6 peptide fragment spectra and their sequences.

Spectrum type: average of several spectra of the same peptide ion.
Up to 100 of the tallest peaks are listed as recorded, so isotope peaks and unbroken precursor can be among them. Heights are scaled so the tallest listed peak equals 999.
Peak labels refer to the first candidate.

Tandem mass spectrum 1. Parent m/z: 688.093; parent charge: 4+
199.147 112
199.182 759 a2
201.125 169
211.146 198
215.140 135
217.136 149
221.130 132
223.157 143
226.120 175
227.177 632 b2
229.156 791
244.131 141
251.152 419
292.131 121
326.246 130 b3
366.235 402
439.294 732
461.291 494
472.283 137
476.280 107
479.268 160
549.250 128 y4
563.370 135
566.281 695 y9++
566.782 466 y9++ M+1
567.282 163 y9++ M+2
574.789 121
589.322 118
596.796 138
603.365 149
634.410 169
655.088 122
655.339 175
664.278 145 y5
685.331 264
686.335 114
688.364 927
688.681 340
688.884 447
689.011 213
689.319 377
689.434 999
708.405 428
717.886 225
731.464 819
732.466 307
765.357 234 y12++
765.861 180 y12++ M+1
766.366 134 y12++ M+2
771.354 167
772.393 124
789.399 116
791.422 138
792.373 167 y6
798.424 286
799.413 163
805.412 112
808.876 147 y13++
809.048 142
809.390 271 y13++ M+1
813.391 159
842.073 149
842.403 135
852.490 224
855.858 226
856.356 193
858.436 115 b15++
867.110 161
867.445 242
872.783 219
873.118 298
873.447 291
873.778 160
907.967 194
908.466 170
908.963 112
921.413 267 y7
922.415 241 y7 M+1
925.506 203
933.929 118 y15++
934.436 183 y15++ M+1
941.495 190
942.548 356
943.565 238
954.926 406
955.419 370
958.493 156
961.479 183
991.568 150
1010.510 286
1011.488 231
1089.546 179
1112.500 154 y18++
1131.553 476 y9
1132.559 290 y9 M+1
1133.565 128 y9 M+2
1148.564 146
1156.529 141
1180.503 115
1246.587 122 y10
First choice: LLVISDNKSYSPWDPIEKDEMNR
Posterior probability: 0.99
Calculated monoisotopic mass: 2748.3429 Da

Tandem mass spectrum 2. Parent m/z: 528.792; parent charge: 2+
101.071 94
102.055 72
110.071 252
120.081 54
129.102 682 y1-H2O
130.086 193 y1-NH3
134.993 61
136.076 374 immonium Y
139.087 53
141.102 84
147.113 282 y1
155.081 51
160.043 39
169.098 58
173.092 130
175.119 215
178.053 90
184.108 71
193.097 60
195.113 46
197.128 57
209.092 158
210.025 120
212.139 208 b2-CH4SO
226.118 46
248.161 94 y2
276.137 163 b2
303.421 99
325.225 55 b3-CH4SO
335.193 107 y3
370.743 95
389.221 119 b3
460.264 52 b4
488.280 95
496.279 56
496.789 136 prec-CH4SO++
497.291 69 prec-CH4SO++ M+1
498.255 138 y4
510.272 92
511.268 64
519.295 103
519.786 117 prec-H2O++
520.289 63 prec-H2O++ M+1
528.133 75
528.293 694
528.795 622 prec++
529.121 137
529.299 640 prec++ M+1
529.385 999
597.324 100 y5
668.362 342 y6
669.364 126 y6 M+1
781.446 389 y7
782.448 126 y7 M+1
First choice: M[Oxidation]KLAVYSTK
Posterior probability: 0.99
Calculated monoisotopic mass: 1055.5685 Da; Species: Escherichia coli

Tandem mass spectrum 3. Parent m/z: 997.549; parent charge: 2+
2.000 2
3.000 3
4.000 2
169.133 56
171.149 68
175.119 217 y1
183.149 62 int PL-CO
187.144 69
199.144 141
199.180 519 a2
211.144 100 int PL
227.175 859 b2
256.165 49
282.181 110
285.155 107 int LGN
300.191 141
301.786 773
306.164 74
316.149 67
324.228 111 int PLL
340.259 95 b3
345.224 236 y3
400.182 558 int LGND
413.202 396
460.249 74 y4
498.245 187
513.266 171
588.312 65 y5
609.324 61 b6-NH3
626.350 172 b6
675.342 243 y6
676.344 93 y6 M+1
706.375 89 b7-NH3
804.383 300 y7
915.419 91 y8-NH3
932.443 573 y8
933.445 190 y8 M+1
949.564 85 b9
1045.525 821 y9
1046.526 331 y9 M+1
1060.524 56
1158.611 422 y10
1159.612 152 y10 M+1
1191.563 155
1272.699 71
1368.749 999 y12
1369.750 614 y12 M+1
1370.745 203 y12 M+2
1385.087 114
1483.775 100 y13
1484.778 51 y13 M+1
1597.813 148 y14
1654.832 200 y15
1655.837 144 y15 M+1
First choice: LLLGNDPLLLQESQDAVR
Posterior probability: 0.99
Calculated monoisotopic mass: 1993.0844 Da; Species: Escherichia coli

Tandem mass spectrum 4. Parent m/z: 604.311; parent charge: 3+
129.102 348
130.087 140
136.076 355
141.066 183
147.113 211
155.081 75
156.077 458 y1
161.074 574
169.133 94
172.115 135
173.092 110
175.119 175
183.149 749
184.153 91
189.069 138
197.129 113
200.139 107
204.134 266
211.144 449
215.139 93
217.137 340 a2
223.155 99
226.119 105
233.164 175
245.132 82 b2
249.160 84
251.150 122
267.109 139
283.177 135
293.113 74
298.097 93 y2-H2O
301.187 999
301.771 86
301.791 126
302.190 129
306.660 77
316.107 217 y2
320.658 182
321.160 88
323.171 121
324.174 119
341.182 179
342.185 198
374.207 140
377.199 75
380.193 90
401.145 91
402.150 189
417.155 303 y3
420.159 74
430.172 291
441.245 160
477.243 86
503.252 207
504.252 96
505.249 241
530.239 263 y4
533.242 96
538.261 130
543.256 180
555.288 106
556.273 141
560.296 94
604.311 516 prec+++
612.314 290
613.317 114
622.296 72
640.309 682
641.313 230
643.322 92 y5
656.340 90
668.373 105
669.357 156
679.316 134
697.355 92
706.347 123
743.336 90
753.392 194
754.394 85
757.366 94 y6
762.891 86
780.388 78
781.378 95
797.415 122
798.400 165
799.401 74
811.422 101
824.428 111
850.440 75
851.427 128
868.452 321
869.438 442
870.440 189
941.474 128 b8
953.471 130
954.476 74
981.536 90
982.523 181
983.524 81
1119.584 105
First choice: MLNKPVEELNIITC[Carbamidomethyl]H
Posterior probability: 0.90
Calculated monoisotopic mass: 1809.9117 Da; Species: Escherichia coli

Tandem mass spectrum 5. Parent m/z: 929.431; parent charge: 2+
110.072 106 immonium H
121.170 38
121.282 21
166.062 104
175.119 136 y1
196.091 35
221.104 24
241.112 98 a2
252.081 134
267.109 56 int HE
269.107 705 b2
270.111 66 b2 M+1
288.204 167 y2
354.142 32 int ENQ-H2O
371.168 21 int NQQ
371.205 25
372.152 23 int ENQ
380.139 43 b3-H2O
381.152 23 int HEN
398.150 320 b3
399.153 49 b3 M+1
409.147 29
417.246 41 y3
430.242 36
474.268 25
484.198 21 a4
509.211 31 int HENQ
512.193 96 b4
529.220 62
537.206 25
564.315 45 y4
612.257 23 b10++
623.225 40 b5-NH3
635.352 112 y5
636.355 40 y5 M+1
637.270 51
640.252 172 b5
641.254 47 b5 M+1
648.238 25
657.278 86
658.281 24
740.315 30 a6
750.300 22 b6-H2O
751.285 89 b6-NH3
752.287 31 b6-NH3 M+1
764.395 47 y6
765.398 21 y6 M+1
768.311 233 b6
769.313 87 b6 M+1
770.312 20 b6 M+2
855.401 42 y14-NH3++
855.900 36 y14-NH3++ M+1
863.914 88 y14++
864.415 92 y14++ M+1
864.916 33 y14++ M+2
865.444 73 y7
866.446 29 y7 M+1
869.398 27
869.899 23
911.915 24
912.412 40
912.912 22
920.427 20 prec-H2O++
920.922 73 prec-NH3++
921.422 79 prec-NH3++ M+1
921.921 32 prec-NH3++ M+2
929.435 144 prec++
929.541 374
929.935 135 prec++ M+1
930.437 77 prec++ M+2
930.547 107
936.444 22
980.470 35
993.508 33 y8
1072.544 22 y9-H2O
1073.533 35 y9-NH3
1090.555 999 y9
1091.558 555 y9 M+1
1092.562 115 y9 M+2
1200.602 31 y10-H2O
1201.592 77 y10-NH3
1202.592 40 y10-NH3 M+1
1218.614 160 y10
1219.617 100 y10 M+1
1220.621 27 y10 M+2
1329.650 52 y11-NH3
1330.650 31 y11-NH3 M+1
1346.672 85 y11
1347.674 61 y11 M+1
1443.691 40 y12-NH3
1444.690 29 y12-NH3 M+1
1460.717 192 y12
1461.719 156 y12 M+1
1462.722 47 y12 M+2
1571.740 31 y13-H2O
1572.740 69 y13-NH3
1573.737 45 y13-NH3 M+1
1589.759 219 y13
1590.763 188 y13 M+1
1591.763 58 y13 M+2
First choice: MHENQQPQTEAFELR
Posterior probability: 0.99
Calculated monoisotopic mass: 1856.8475 Da

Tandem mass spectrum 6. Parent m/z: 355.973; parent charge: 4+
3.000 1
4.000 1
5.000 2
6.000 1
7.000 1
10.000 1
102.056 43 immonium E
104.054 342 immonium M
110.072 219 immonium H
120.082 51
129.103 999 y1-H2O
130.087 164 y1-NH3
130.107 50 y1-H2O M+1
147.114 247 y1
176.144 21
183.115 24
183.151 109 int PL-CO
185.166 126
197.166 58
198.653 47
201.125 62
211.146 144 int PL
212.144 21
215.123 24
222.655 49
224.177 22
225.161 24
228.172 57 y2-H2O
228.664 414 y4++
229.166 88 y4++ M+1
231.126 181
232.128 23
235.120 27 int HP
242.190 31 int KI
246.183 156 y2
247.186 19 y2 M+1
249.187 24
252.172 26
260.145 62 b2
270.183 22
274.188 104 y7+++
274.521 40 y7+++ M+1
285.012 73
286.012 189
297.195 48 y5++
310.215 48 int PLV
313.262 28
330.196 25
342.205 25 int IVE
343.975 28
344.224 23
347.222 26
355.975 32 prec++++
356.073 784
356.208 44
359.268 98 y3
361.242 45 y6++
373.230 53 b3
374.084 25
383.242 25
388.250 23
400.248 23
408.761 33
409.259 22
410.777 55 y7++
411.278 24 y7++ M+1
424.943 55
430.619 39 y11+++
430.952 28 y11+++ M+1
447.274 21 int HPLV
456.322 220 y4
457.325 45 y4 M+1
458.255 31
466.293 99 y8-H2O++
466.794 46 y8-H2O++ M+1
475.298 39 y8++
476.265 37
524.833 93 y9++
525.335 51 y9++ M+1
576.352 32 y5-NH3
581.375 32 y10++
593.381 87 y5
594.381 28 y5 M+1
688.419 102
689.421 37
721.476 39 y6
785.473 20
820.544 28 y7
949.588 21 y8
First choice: MKIVEVKHPLVK
Posterior probability: 0.99
Calculated monoisotopic mass: 1419.8636 Da; Species: Escherichia coli

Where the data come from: The sample under study is from Escherichia coli. Which fragmentation method? HCD.